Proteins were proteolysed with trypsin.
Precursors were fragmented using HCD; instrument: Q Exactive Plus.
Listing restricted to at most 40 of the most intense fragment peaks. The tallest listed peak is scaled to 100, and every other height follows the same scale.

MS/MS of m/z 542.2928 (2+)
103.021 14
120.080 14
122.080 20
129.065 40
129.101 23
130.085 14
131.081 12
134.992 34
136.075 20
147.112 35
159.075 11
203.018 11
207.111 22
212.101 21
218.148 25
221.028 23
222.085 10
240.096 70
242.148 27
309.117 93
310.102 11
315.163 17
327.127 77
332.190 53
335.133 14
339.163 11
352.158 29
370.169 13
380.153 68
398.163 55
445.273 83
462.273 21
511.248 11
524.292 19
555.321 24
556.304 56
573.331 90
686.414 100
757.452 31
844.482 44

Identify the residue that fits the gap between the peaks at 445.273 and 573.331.
Observed difference: 128.058. Matching residue: glutamine (Q). Residue mass: 128.059.

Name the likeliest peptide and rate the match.
1) (pyro)-QQSALQLNAK (99%)

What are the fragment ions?
y1-H2O = 129.101, y1-NH3 = 130.085, int SA-CO = 131.081, y1 = 147.112, int SA = 159.075, a2 = 212.101, y2 = 218.148, b2-H2O = 222.085, b2 = 240.096, int LQ = 242.148, b3-H2O = 309.117, b3-NH3 = 310.102, y3-NH3 = 315.163, b3 = 327.127, y3 = 332.190, a4 = 370.169, b4-H2O = 380.153, b4 = 398.163, y4 = 445.273, b5 = 511.248, y5-NH3 = 556.304, y5 = 573.331, y6 = 686.414, y7 = 757.452, y8 = 844.482

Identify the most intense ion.
m/z 686.414 is assigned as y6, that is, the last 6 residues (LQLNAK), charge 1+.

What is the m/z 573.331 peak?
m/z 573.331 is labelled y5, which refers to the last 5 residues (QLNAK), charge 1+.

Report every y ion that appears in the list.
y1, y2, y3, y4, y5, y6, y7 and y8.